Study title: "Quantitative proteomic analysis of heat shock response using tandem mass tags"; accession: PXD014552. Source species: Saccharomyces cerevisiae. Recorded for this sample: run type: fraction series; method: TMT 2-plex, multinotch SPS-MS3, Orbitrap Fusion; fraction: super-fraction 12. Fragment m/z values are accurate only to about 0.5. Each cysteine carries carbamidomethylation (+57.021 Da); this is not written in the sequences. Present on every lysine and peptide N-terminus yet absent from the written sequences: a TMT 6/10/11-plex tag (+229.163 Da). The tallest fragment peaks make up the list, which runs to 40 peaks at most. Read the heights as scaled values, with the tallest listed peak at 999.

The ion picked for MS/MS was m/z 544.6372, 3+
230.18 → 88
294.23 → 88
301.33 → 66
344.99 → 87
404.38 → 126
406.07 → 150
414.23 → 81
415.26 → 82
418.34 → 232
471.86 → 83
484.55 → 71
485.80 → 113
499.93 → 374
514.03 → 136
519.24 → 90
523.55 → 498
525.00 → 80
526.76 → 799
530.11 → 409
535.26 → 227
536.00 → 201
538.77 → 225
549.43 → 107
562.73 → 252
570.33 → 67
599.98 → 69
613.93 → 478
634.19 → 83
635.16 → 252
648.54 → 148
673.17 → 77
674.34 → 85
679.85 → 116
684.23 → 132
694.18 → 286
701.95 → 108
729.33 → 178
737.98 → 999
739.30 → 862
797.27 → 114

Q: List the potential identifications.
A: KTFYVECAR (99%)

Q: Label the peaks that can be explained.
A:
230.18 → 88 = ?
294.23 → 88 = b1++
301.33 → 66 = ?
344.99 → 87 = b2++
404.38 → 126 = ?
406.07 → 150 = y3
414.23 → 81 = ?
415.26 → 82 = ?
418.34 → 232 = b3++
471.86 → 83 = ?
484.55 → 71 = ?
485.80 → 113 = ?
499.93 → 374 = b4++
514.03 → 136 = ?
519.24 → 90 = ?
523.55 → 498 = y8++
525.00 → 80 = ?
526.76 → 799 = ?
530.11 → 409 = ?
535.26 → 227 = y4
536.00 → 201 = ?
538.77 → 225 = p-H2O+++
549.43 → 107 = b5++
562.73 → 252 = ?
570.33 → 67 = ?
599.98 → 69 = ?
613.93 → 478 = b6++
634.19 → 83 = y5
635.16 → 252 = ?
648.54 → 148 = ?
673.17 → 77 = ?
674.34 → 85 = ?
679.85 → 116 = ?
684.23 → 132 = ?
694.18 → 286 = b7++
701.95 → 108 = ?
729.33 → 178 = b8++
737.98 → 999 = ?
739.30 → 862 = ?
797.27 → 114 = y6

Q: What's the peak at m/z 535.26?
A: The peak at m/z 535.26 belongs to y4, i.e. the last 4 residues (ECAR), charge 1+.

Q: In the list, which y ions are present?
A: y3, y4, y5, y6 and y8.

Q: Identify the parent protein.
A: SAGA complex/transcription factor TFIID complex subunit TAF12 (TAF12, Q03761), residues 222 to 230.

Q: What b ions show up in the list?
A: b1, b2, b3, b4, b5, b6, b7 and b8.